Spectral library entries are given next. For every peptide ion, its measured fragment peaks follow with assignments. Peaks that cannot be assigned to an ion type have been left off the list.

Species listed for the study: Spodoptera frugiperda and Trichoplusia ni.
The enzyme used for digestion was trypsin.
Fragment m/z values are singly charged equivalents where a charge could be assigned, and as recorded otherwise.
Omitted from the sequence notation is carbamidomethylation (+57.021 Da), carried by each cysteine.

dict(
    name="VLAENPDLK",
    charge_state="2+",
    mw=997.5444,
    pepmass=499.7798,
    Mz=np.array([899.486, 786.400, 715.363, 697.352, 586.320, 569.291, 472.277, 454.268, 428.218, 327.132, 326.171, 315.128, 284.197, 260.197, 244.093, 213.160, 213.087, 212.104, 201.087, 185.165, 185.130, 157.134, 147.113, 129.102]),
    intensity=np.array([26, 100, 14, 2, 16, 1, 27, 4, 2, 3, 3, 5, 1, 9, 2, 20, 3, 1, 1, 51, 1, 3, 3, 3]),
    label=["y8", "y7", "y6", "y6-H2O", "y5", "y5-NH3", "y4", "y4-H2O", "int(LAEN)", "int(NPD)", "int(PDL)", "int(AEN)", "b3", "y2", "int(EN)", "b2", "int(PD)", "int(NP)", "int(AE)", "a2", "int(LA)", "int(LA-CO)", "y1", "y1-H2O"]
)
Match confidence: 0.99

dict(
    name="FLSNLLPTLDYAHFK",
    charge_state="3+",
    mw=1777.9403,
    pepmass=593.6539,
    Mz=np.array([1204.639, 1091.554, 1073.544, 994.502, 893.454, 780.369, 688.407, 665.343, 661.316, 575.320, 558.296, 502.279, 487.195, 462.235, 444.224, 431.241, 428.253, 427.219, 315.167, 294.182, 285.135, 261.160, 233.165, 228.135, 202.083, 199.108, 171.113, 120.081]),
    intensity=np.array([10, 100, 13, 15, 13, 16, 3, 10, 2, 9, 4, 5, 2, 5, 2, 8, 5, 2, 28, 5, 2, 7, 22, 2, 19, 2, 2, 22]),
    label=["y10", "y9", "y9-H2O", "y8", "y7", "y6", "b6", "y5", "int(PTLDYA)", "b5", "b5-NH3", "y4", "int(DYAH)", "b4", "b4-H2O", "y3", "int(LSNL)", "int(PTLD)", "int(LSN)", "y2", "int(HF)", "b2", "a2", "int(NL)", "int(SN)", "int(PT)", "int(PT-CO)", "immonium F"]
)
Match confidence: 0.99

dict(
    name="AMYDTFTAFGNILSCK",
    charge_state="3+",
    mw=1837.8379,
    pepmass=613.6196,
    Mz=np.array([1110.572, 1009.521, 938.482, 812.335, 791.413, 734.398, 620.344, 507.261, 394.174, 319.142, 307.144, 285.155, 249.123, 221.127, 217.082, 203.085, 175.091, 147.113, 136.076, 129.102, 120.081]),
    intensity=np.array([13, 13, 36, 10, 75, 13, 11, 77, 63, 12, 27, 8, 9, 8, 8, 11, 49, 9, 16, 6, 100]),
    label=["y10", "y9", "y8", "b7-H2O", "y7", "y6", "y5", "y4", "y3", "int(FGN)", "y2", "int(GNI)", "int(TF)", "int(TF-CO)", "int(DT)", "b2", "a2", "y1", "immonium Y", "y1-H2O", "immonium F"]
)
Match confidence: 0.99

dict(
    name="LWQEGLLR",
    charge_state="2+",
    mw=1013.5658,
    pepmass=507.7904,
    Mz=np.array([901.497, 715.411, 698.382, 697.403, 587.351, 458.308, 315.147, 300.170, 272.176, 175.119, 159.092]),
    intensity=np.array([16, 100, 22, 3, 28, 20, 3, 7, 20, 9, 9]),
    label=["y7", "y6", "y6-NH3", "y6-H2O", "y5", "y4", "int(WQ)", "b2", "a2", "y1", "immonium W"]
)
Match confidence: 0.99